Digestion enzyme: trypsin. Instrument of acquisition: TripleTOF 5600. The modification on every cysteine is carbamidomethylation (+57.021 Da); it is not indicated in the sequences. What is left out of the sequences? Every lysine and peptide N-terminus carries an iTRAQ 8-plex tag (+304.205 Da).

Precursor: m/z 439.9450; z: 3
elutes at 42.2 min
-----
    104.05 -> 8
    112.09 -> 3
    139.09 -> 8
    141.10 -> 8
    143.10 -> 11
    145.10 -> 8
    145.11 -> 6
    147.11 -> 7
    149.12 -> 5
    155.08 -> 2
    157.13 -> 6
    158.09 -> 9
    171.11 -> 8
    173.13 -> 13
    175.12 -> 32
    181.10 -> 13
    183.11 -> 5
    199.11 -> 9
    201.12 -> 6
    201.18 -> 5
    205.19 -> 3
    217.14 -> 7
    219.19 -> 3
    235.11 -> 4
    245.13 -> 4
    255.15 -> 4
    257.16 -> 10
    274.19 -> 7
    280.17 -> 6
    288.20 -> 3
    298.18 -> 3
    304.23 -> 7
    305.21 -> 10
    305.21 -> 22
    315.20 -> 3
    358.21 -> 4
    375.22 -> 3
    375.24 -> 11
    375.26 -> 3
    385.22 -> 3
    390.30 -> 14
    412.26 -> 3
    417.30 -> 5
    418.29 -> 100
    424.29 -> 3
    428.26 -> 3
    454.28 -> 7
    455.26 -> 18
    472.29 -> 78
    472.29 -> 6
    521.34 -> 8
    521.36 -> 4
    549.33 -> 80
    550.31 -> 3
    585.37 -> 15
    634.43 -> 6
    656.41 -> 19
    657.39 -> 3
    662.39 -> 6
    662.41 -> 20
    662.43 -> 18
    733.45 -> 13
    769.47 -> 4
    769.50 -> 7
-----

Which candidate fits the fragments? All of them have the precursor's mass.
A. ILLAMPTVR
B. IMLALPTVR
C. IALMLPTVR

IMLALPTVR, choice B. Matched fragment ions of the b and y series: 5 for A, 11 for B and 7 for C.

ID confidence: 0.99
Peak identities:
y1 +R: 175.12
y2 +V: 274.19
y3 +T: 375.24
y4 +P: 472.29
y5 +L: 585.37
y6 +A: 656.41
y7 +L: 769.50
b1 +I: 418.29
b2 +M: 549.33
b3 +L: 662.43
b4 +A: 733.45
y1-NH3: 158.09
y2-NH3: 257.16
y3-NH3: 358.21
y4-H2O: 454.28
y4-NH3: 455.26
a1: 390.30
a2: 521.34
a3: 634.43
int TV-CO: 173.13
int TV-H2O: 183.11
int TV: 201.12
int ML-CO: 217.14
int ML: 245.13
int PTV: 298.18
imm(M): 104.05
intact tag: 305.21